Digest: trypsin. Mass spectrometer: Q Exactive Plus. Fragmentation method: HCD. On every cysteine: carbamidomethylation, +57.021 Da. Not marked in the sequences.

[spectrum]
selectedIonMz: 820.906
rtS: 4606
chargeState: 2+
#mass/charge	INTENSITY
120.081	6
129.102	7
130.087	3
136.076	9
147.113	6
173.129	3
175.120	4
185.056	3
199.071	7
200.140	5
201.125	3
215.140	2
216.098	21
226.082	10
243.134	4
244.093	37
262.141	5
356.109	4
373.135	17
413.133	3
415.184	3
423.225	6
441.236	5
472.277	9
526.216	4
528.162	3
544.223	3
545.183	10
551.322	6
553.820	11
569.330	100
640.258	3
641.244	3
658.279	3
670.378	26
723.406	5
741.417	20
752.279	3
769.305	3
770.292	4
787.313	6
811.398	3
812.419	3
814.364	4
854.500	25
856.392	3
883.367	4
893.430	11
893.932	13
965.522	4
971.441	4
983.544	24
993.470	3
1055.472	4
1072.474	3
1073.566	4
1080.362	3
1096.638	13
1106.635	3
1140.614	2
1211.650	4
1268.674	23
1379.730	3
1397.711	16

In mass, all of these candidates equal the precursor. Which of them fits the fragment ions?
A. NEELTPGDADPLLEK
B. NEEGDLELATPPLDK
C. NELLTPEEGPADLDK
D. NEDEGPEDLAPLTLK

Answer: B
How many b and y ions does each candidate match? 5 for A, 18 for B, 4 for C and 5 for D.

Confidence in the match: almost certain
Assignments: {"y1": 147.113, "y2": 262.141, "y4": 472.277, "y5": 569.330, "y6": 670.378, "y7": 741.417, "y8": 854.500, "y9": 983.544, "y10": 1096.638, "y11": 1211.650, "y12": 1268.674, "y13": 1397.711, "b2": 244.093, "b3": 373.135, "b5": 545.183, "b7": 787.313, "b9": 971.441, "b10": 1072.474, "y1-H2O": 129.102, "y1-NH3": 130.087, "y5-H2O": 551.322, "y7-H2O": 723.406, "y9-H2O": 965.522, "b2-H2O": 226.082, "b3-NH3": 356.109, "b4-NH3": 413.133, "b5-NH3": 528.162, "b6-H2O": 640.258, "b6-NH3": 641.244, "b7-H2O": 769.305, "b7-NH3": 770.292, "b8-NH3": 883.367, "a2": 216.098, "int. LE-CO": 215.140, "int. LE": 243.134, "int. EGDL": 415.184, "int. PPLD": 423.225}